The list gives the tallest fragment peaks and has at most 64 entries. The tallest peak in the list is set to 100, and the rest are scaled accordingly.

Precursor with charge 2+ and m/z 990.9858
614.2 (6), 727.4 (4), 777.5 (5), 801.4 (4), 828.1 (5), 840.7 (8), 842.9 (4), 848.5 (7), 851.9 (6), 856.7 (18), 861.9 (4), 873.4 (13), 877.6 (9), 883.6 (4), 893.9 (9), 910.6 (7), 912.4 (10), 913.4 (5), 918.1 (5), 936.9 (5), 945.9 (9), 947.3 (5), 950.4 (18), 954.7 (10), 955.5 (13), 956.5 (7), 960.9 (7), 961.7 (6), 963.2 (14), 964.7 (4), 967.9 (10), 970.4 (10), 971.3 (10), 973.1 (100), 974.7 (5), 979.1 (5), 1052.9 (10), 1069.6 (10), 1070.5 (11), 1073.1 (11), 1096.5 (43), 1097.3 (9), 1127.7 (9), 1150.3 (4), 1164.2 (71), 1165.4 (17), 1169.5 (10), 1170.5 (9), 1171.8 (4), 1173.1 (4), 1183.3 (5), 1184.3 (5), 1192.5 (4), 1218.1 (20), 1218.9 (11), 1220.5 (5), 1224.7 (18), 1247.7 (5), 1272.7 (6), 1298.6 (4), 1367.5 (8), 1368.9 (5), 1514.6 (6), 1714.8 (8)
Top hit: ALKEADNDIVNAIM[Oxidation]SLTM[Oxidation]
Probability correct: 90%
Mods: oxidation on M14 and oxidation on M18
Elemental formula: C82H141N21O31S2
Precursor error: +1.3 ppm
Intensity explained: 10%
Cleavages seen: 7 of 17
From protein: Nascent polypeptide-associated complex subunit alpha (icd-2, Q86S66)
Location: 178-195
Taxon: Caenorhabditis elegans
Observed mass: 1979.957 Da
Order not fixed by the main ion series: L2-I9, N11-A12, S15-L16, T17-M18
Ion assignments: 614.2 y5+ | 727.4 y6+ | 912.4 y8+ | 913.4 y8+ 13C | 955.5 y17++ | 970.4 b9+ | 1069.6 b10+ | 1514.6 b14+ | 1714.8 b16+

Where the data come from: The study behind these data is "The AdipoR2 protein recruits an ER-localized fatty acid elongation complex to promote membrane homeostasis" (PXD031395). Species in the dataset: Caenorhabditis elegans and Homo sapiens. Sample conditions: material: whole worms; extract: anti-HA immunoprecipitate; method: Orbitrap Fusion, CID ion trap. The peptides result from digestion with trypsin. Dissociation method: CID. Fragment m/z values are accurate only to about 0.5.